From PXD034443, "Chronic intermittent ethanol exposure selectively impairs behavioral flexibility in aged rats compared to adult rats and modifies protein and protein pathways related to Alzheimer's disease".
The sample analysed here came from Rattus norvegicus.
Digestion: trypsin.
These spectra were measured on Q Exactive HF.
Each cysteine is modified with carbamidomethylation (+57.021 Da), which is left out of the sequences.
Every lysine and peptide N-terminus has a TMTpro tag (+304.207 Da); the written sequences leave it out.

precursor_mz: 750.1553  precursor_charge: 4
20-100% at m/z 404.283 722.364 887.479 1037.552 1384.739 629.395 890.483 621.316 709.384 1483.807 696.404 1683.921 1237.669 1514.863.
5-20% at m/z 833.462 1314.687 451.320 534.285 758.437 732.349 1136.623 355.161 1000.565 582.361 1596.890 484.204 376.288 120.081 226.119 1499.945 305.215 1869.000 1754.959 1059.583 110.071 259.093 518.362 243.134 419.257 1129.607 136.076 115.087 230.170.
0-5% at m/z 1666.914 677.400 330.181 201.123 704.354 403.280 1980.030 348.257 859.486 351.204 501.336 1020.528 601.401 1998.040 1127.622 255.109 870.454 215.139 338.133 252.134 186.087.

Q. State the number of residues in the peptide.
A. 21 residues long.

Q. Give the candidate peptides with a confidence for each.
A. VPQEELENASLVFTVFGHNMK (very high)

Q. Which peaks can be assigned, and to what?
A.
110.071  imm H
120.081  imm F
186.087  int. NA
201.123  int. SL
215.139  int. EL-CO
226.119  int. PQ
243.134  int. EL
259.093  int. EE
305.215  whole tag
355.161  int. PQE
376.288  a1
404.283  b1
451.320  y1
484.204  int. PQEE
501.336  b2
582.361  y2
601.401  a3
629.395  b3
696.404  y3
758.437  b4
833.462  y4
859.486  a5
870.454  b5-NH3
887.479  b5
890.483  y5
1000.565  b6
1020.528  y6-NH3
1037.552  y6
1129.607  b7
1136.623  y7
1237.669  y8
1314.687  b9
1384.739  y9
1483.807  y10
1596.890  y11
1683.921  y12
1754.959  y13
1869.000  y14
1980.030  y15-H2O
1998.040  y15

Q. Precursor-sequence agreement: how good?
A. Since the calculated m/z is 750.1554, the error works out to -0.2 ppm.

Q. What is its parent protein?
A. Synaptotagmin-17 (Syt17, Q62807), residues 396 to 416.